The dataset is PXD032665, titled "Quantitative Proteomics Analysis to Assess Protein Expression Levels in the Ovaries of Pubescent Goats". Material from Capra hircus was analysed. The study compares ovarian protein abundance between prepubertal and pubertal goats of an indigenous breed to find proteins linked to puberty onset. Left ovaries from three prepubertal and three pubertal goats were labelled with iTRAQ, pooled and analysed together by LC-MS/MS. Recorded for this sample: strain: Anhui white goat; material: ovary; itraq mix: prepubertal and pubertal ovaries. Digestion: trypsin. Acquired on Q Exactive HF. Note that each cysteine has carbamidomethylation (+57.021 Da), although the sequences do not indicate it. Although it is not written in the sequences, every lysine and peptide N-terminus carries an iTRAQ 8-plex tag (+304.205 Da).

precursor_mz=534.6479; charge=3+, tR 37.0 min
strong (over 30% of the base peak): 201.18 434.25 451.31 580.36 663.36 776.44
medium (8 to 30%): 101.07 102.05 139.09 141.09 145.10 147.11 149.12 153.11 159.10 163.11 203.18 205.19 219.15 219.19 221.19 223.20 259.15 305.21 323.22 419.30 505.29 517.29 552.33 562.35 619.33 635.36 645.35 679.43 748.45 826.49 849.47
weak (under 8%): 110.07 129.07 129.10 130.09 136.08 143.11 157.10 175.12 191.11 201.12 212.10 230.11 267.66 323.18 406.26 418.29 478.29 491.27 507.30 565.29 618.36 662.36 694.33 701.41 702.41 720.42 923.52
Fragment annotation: 451.31 y1, 580.36 y2, 679.43 y3, 826.49 y4, 434.25 b1, 663.36 b3, 776.44 b4, 923.52 b5, 562.35 y2-18, 517.29 b2-18, 645.35 b3-18, 406.26 a1, 507.30 a2, 635.36 a3, 748.45 a4, 212.10 int TQ-18, 230.11 int TQ, 101.07 imm. Q, 102.05 imm. E, 305.21 cleaved tag
Suggested sequence: ETQIFVEK
ID confidence: confident
Close rivals: -
PTMs: only the fixed ones; Monoisotopic mass: 1600.9286 Da; Share of listed intensity explained: 50%; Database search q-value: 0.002; Measured neutral mass: 1600.922 Da; Residues the ladder does not order: T2-Q3